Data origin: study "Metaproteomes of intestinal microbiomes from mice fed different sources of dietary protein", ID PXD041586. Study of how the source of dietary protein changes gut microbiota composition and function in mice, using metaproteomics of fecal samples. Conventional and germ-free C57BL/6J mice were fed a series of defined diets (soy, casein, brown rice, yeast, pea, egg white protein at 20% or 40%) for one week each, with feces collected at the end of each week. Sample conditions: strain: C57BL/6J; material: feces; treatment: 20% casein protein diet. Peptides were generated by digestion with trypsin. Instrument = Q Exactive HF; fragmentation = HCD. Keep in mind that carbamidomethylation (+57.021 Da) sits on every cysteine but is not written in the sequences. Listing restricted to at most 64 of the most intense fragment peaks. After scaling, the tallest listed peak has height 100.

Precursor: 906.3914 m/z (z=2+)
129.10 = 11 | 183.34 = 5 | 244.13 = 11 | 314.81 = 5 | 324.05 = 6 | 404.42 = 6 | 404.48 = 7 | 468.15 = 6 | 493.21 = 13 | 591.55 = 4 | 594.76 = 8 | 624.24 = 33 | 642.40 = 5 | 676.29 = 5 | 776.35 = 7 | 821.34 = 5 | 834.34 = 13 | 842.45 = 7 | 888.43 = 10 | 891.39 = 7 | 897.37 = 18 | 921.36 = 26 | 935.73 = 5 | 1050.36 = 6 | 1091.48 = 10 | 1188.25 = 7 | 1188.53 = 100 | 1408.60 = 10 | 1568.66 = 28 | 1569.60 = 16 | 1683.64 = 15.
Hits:
* KN[Deamidated]CGYPGISPEDCASR	99%
Theoretical neutral mass: 1810.7614 Da; Mass error: +3.8 ppm; Cleavages seen: 9 of 15; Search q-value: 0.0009; Protein: Trefoil factor 2 (Tff2, Q03404); Neutral mass: 1810.768 Da
Marked peaks:
y4	493.21
y7	834.34
y8	921.36
y10	1091.48
y11	1188.53
y11^2	594.76
y12^2	676.29
y13	1408.60
y14	1568.66
y15	1683.64
b2	244.13
b5	624.24
b8	891.39
precursor-H2O^2	897.37